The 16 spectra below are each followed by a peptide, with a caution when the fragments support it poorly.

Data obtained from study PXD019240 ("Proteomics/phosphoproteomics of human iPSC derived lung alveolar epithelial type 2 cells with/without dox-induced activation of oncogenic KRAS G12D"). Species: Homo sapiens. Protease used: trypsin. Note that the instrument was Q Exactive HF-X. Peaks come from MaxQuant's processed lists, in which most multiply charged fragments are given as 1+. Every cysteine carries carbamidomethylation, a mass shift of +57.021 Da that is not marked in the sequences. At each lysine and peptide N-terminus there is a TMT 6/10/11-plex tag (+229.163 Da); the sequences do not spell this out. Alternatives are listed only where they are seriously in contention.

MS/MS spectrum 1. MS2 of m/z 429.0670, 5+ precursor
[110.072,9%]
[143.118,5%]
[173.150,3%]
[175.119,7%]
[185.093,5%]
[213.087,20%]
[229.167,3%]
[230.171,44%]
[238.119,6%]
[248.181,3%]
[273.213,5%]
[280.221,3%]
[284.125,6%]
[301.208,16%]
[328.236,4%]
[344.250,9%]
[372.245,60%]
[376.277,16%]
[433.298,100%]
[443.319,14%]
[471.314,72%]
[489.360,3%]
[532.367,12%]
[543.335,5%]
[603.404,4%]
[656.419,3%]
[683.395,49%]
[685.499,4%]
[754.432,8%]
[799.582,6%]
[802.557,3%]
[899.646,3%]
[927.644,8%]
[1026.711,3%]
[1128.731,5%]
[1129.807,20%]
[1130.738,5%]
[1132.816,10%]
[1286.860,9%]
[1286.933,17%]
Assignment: unassigned

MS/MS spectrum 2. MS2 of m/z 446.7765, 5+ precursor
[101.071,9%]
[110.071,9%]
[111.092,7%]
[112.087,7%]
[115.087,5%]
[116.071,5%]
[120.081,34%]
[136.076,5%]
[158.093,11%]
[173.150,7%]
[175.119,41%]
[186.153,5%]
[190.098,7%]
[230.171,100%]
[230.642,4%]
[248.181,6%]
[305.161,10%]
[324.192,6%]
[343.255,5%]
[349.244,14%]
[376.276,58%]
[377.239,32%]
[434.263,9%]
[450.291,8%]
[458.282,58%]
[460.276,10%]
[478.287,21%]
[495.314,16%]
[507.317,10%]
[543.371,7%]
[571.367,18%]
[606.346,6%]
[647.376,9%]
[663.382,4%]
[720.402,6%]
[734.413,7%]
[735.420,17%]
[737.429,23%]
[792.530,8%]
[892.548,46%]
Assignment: unknown

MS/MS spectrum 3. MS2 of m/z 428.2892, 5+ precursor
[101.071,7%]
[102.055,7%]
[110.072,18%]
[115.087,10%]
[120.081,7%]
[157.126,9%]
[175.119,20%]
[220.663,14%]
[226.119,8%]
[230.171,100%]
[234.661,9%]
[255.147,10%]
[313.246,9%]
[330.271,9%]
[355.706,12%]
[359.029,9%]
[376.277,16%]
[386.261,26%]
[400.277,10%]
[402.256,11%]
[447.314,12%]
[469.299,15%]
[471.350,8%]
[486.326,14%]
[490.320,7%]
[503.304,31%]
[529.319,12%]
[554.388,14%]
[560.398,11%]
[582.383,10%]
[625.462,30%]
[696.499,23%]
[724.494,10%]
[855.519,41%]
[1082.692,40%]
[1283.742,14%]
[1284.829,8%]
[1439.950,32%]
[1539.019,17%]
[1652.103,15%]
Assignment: no confident match

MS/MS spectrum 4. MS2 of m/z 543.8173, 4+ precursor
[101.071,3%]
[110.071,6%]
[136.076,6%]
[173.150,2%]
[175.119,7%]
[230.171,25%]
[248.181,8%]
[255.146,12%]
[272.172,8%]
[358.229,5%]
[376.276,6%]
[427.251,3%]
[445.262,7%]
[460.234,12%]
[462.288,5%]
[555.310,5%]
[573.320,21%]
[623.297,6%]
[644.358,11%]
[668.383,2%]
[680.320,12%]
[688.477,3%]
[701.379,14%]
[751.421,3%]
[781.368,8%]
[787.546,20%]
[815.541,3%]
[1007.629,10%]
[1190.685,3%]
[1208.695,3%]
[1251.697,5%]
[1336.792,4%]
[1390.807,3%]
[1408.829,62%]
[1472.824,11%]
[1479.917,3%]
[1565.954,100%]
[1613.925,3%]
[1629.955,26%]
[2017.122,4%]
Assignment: unassigned

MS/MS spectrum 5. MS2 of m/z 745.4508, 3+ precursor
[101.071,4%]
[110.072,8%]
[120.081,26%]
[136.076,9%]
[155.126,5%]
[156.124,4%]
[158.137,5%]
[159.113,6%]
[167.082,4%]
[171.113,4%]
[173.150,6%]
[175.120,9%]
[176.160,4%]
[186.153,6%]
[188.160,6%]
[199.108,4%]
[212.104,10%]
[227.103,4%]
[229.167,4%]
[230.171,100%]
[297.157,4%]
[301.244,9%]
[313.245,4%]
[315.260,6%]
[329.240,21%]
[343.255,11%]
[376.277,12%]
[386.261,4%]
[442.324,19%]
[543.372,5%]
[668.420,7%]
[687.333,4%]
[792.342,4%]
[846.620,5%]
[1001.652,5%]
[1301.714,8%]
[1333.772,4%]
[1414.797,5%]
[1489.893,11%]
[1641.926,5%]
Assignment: unassigned

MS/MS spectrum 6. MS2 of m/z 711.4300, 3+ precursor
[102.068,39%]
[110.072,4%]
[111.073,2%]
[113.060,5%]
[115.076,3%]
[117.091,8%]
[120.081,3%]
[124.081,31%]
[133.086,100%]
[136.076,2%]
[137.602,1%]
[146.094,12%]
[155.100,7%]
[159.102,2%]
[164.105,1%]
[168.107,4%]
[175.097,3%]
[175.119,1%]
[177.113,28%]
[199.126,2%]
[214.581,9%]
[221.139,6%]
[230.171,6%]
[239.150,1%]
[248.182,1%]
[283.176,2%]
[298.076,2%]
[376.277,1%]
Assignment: unassigned

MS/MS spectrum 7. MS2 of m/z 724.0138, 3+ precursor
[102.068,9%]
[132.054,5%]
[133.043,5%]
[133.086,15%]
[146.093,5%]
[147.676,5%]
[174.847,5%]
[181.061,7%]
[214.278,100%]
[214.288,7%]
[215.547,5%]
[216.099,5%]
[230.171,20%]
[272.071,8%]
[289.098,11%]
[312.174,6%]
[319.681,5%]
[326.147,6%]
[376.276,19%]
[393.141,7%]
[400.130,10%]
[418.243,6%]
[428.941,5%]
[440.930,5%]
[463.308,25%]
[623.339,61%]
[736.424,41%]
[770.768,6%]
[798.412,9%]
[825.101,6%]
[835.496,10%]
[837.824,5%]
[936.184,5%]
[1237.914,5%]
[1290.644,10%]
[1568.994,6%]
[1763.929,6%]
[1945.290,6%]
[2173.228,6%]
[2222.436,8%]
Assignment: unknown

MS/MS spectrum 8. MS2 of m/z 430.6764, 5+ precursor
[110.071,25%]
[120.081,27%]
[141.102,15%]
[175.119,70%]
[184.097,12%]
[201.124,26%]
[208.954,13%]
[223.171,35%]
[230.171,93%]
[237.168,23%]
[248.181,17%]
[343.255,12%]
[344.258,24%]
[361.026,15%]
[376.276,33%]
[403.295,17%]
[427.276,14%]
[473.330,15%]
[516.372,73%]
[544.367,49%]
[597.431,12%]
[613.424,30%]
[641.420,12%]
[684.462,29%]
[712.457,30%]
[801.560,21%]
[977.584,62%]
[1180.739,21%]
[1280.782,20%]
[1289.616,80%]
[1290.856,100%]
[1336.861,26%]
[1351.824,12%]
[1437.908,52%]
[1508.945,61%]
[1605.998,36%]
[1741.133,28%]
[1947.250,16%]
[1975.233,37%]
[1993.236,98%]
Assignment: unassigned

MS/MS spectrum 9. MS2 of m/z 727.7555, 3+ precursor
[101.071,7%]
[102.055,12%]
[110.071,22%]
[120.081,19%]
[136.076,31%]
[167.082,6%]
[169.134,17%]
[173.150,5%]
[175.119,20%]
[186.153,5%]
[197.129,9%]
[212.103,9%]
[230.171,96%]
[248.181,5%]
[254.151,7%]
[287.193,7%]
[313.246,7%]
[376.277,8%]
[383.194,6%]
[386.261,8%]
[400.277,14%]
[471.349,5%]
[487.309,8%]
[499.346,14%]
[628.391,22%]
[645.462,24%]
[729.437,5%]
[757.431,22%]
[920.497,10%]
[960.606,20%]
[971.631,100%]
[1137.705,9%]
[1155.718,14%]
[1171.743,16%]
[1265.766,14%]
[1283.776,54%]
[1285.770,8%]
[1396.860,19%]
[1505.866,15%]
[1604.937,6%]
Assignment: no peptide assigned

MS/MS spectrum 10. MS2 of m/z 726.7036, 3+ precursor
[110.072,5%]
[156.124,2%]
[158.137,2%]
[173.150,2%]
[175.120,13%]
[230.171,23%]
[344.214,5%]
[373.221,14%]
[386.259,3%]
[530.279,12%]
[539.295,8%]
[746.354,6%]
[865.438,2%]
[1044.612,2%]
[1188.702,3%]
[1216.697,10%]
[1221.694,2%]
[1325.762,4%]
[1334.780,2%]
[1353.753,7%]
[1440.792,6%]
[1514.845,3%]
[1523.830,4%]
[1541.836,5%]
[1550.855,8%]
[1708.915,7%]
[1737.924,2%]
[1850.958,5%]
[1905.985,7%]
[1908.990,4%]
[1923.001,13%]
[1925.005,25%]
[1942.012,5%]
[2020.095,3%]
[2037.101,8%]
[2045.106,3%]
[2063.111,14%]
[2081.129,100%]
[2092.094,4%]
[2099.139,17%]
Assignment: not identified

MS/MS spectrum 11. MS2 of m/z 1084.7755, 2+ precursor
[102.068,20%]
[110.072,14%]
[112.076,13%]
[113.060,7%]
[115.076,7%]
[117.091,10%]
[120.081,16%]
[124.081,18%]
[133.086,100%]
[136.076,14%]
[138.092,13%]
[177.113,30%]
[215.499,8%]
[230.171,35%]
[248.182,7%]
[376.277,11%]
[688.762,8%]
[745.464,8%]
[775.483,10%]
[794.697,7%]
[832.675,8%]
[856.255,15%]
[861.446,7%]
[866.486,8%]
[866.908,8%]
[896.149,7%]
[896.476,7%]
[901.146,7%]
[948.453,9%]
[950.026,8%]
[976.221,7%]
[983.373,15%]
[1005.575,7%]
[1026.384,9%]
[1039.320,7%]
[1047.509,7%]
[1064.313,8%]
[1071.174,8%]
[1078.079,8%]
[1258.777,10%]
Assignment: no reliable match

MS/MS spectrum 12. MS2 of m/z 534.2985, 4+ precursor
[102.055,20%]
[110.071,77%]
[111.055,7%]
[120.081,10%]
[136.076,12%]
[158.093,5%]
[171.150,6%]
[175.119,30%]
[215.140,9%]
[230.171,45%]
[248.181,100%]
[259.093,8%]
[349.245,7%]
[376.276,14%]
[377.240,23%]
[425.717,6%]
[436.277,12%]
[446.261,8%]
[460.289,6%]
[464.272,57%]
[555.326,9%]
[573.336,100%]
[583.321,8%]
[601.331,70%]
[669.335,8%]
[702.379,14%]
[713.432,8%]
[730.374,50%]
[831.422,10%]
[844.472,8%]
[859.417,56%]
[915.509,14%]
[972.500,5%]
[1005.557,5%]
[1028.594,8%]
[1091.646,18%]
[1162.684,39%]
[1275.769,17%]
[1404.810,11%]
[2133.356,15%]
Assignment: unidentified

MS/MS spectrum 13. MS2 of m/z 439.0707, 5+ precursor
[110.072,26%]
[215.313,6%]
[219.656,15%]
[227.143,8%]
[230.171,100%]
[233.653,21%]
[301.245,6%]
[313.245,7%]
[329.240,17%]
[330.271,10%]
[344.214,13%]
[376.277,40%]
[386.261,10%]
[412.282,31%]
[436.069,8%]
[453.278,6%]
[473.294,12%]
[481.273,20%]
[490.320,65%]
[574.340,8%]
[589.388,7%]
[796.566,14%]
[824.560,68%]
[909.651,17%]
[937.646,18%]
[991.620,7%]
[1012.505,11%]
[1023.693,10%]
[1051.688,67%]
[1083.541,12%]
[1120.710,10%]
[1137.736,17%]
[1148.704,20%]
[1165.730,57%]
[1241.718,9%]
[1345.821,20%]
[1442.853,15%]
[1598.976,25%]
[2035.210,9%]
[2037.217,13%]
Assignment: not identified

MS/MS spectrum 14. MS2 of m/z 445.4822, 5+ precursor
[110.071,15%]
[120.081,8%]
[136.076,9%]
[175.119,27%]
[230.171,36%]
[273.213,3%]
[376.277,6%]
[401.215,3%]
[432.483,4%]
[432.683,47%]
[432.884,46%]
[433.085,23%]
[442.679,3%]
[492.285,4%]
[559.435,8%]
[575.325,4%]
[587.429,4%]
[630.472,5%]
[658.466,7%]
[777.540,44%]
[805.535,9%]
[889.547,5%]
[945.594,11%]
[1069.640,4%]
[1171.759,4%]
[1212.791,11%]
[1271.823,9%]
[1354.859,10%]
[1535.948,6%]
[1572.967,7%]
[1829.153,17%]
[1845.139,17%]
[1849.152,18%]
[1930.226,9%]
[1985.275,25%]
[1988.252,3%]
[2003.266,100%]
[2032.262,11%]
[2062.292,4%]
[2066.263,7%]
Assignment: unknown

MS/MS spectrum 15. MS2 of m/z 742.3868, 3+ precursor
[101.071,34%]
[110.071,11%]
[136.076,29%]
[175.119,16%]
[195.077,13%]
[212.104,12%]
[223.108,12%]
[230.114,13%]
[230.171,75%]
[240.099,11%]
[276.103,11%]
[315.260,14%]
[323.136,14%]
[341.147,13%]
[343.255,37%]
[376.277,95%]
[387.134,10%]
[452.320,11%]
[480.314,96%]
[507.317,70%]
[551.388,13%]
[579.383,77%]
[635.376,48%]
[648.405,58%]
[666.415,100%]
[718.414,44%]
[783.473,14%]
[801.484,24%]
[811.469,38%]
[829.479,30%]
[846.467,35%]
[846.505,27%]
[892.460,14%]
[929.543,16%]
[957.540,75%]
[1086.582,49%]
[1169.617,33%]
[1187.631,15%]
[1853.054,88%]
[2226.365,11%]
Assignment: IHVSYQETQQM(ox)QMK
Confidence in the match: 0.99
Also possible: none in contention
Theoretical neutral mass: 2224.1386 Da
Precursor mass error: -0.0 ppm
Peak labels: 101.07: Imm-Q, 110.07: Imm-H, 136.08: Imm-Y, 212.10: internal TQ-H2O, 230.11: internal TQ, 230.17: cleaved tag, 276.10: internal QM(ox), 315.26: a1, 343.26: b1, 376.28: y1, 452.32: a2, 480.31: b2, 507.32: y2, 551.39: a3, 579.38: b3, 635.38: y3, 648.41: b4-H2O, 666.42: b4, 718.41: y4-CH4SO, 801.48: a5, 811.47: b5-H2O, 829.48: b5, 929.54: a6, 957.54: b6, 1086.58: b7, 1169.62: b8-H2O, 1187.63: b8

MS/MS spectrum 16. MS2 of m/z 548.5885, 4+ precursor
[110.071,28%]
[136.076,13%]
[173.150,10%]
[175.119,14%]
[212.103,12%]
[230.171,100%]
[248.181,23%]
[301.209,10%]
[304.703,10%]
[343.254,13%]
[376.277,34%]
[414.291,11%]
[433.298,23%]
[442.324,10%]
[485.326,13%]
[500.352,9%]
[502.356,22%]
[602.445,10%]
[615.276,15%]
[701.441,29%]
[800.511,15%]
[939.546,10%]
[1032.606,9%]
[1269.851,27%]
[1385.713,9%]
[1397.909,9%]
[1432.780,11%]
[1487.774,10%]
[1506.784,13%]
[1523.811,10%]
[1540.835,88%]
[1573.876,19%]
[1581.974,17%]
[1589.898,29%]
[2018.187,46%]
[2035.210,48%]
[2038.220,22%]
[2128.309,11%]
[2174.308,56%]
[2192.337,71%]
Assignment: RRPYWEKDIIK
Confidence in the match: 0.60
Also possible: none in contention
Peak labels: 136.08: Imm-Y, 230.17: cleaved tag, 376.28: y1, 602.45: y3, 1589.90: b8